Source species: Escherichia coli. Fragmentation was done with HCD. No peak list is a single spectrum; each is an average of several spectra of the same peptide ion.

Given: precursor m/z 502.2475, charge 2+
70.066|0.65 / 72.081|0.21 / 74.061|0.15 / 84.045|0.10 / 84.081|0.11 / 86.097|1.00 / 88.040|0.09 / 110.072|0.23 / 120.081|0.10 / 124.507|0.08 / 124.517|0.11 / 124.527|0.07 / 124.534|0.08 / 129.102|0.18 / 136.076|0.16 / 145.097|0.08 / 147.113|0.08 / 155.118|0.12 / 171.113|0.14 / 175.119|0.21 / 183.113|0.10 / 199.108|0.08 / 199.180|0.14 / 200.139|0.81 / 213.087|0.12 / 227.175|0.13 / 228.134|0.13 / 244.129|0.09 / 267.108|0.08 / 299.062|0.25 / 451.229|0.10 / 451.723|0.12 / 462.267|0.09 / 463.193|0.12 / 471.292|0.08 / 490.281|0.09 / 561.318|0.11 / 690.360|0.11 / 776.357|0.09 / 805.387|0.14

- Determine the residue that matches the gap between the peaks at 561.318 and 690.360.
  The residue matching the gap of 129.042 is glutamate (E), residue mass 129.043.

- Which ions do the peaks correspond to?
  imm P 70.066, a1+ 74.061, imm E-H2O 84.045, imm L/I 86.097, imm D 88.040, a2+ 171.113, y1+ 175.119, b2+ 199.108, internal PD 213.087, y8++ 451.723, y4+ 490.281, y5+ 561.318, y6+ 690.360, y7+ 805.387

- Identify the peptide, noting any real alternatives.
  TPDEAAMLR
Estimated confidence: confident

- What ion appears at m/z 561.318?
  m/z 561.318 is identified as y5+, representing the last 5 residues (AAMLR), charge 1+.

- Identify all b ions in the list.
  b2.

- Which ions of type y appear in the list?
  y1, y4, y5, y6, y7 and y8.

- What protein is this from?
  Excinuclease cho (cho, P76213), residues 67 to 75.